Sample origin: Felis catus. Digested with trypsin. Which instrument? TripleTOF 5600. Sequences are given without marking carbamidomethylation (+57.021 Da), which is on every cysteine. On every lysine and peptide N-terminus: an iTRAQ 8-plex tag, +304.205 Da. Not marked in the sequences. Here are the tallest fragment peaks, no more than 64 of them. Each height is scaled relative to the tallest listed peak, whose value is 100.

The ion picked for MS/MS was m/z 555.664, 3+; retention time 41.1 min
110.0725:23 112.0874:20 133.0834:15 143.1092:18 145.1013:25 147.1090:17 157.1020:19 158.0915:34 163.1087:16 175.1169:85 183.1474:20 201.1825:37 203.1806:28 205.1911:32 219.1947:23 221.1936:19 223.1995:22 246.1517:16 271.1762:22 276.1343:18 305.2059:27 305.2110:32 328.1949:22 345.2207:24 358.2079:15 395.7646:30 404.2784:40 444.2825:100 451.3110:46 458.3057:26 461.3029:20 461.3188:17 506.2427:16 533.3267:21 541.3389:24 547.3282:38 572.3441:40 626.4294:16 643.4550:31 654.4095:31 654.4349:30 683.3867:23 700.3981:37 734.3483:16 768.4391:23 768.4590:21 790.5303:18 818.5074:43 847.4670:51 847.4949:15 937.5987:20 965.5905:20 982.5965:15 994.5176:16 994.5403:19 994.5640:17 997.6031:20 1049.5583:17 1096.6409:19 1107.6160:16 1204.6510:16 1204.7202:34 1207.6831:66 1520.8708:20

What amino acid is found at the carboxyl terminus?
R, arginine.

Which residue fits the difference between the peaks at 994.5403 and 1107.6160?
The step is 113.0757; leucine or isoleucine (L/I) has residue mass 113.0841 and matches it.

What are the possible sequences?
RPLFFQNLGIR
Confidence: 99%
Other possibilities: none found

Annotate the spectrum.
158.09  y1-NH3
175.12  y1
271.18  y2-NH3
305.21  intact tag
328.19  y3-NH3
345.22  y3
358.21  PLF internal
458.31  y4
461.32  b1
541.34  b2-NH3
547.33  b6 2+
572.34  y5
643.46  a3
654.43  b3-NH3
683.39  y6-NH3
700.40  y6
818.51  b4
847.47  y7
965.59  b5
994.54  y8
1107.62  y9
1204.65  y10
1207.68  b7

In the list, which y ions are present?
y1, y3, y4, y5, y6, y7, y8, y9 and y10.

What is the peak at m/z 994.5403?
That peak, m/z 994.5403, is y8: the last 8 residues (FFQNLGIR), charge 1+.